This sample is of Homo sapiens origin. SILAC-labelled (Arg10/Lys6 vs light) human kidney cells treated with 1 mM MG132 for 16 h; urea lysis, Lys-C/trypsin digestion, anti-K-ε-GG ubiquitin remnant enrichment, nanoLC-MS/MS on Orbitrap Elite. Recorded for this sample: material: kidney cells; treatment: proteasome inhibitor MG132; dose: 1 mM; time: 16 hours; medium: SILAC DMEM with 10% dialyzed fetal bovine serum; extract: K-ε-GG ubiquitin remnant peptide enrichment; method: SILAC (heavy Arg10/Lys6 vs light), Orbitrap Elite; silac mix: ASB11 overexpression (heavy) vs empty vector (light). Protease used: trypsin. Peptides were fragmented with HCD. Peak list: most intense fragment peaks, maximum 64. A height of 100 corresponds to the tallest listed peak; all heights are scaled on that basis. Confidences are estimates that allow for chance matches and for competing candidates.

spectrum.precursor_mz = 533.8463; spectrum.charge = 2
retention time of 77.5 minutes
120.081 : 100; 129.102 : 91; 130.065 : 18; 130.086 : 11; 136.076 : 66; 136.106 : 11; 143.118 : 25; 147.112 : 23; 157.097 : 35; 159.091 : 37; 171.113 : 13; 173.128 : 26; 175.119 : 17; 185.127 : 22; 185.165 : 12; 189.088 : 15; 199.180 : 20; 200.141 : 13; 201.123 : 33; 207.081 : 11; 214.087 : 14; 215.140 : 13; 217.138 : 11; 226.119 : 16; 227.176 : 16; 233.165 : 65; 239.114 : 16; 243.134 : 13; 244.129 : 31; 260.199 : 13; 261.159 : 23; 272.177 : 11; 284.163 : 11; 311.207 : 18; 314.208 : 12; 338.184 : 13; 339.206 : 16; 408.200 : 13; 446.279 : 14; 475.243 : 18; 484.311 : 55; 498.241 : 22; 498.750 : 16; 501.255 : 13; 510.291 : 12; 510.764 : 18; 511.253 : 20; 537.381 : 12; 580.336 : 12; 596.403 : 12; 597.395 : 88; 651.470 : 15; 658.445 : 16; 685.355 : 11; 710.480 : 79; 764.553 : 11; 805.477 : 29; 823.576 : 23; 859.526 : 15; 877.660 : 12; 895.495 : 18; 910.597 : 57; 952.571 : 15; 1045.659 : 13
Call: GVSLLLSVLR[+10.0083] [99%]
Molecular formula: C42[13C]6H89N9[15N]4O13; Calculated monoisotopic mass: 1065.6785 Da; Intensity explained: 32%; Cleavages seen: 6 of 9; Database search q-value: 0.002; Taxon: Homo sapiens
Peak labels: a2 at 129.102, y5 at 597.395, y6 at 710.480, y8 at 910.597, y4 at 484.311, b2 at 157.097, b3 at 244.129, y1 at 185.127, b3-H2O at 226.119, b4-H2O at 339.206, internal SLL at 314.208